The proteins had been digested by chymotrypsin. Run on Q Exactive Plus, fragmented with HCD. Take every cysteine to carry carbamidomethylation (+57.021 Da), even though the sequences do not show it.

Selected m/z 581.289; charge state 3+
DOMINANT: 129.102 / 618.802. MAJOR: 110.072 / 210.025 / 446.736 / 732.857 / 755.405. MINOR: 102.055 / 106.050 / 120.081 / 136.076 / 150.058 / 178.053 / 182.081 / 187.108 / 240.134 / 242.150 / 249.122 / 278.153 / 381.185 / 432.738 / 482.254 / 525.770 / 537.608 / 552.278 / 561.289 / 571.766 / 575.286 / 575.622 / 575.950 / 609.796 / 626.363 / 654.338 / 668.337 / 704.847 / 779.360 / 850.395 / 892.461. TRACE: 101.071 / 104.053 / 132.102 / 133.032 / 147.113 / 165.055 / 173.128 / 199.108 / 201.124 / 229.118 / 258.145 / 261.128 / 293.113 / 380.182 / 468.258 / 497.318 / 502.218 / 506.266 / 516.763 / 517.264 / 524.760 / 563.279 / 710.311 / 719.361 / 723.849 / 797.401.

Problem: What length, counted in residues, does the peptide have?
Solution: 15 residues.

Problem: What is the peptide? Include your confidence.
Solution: IRNIEEHASADVEKM, probability 0.99

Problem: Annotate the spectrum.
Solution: 618.802 [b11++] | 446.736 [b7++] | 732.857 [b13++] | 110.072 [imm H] | 755.405 [b6] | 240.134 [int EK-H2O] | 668.337 [b12++] | 278.153 [y2] | 482.254 [b8++] | 626.363 [b5] | 525.770 [b9++] | 102.055 [imm E] | 150.058 [y1] | 575.622 [precursor-H2O+++ isotope] | 850.395 [y8] | 779.360 [y7] | 609.796 [b11-H2O++] | 561.289 [b10++] | 575.286 [precursor-H2O+++] | 552.278 [b10-H2O++] | 892.461 [b7] | 517.264 [b9-H2O++ isotope] | 506.266 [y4] | 516.763 [b9-H2O++] | 723.849 [b13-H2O++] | 201.124 [int VE-CO] | 258.145 [int EK] | 104.053 [imm M] | 261.128 [y2-NH3] | 497.318 [b4] | 229.118 [int VE]

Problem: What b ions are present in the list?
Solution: b4, b5, b6, b7, b8, b9, b10, b11, b12 and b13.

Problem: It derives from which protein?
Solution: Ras-related protein Rab-8A (RAB8A, P61006), residues 103 to 117.

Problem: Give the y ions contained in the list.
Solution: y1, y2, y4, y7 and y8.